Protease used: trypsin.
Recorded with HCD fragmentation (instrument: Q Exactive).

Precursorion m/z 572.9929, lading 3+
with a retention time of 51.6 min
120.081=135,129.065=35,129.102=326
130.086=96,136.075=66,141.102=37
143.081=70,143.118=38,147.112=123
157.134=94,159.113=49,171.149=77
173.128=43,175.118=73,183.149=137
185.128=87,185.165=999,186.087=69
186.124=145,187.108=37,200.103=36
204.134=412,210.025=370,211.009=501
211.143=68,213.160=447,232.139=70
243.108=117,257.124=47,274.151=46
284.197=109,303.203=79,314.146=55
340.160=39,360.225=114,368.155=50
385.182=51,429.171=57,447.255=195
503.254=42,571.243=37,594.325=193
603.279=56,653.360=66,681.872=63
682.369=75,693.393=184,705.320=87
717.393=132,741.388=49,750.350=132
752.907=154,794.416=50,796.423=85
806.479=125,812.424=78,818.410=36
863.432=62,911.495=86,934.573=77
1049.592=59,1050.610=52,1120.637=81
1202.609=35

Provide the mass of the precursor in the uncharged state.
1715.957 Da; that is (m/z − 1.00728) times 3.

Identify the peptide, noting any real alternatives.
VLAAGGQADKIVFSGVGK - high, 99%

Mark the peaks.
147.112 y1, 204.134 y2, 303.203 y3, 360.225 y4, 447.255 y5, 594.325 y6, 693.393 y7, 806.479 y8, 934.573 y9, 1049.592 y10, 1120.637 y11, 653.360 y13(2+), 681.872 y14(2+), 717.393 y15(2+), 752.907 y16(2+), 213.160 b2, 284.197 b3, 911.495 b10, 129.102 y1-18, 130.086 y1-17, 186.124 y2-18, 187.108 y2-17, 185.165 a2, 129.065 internal-AG, 143.081 internal-AA, 157.134 internal-LA-28, 185.128 internal-LA, 186.087 internal-GQ, 200.103 internal-QA, 243.108 internal-GGQ, 257.124 internal-GQA, 314.146 internal-AGGQ, 120.081 Imm-F, 682.369 y14(2+) 13C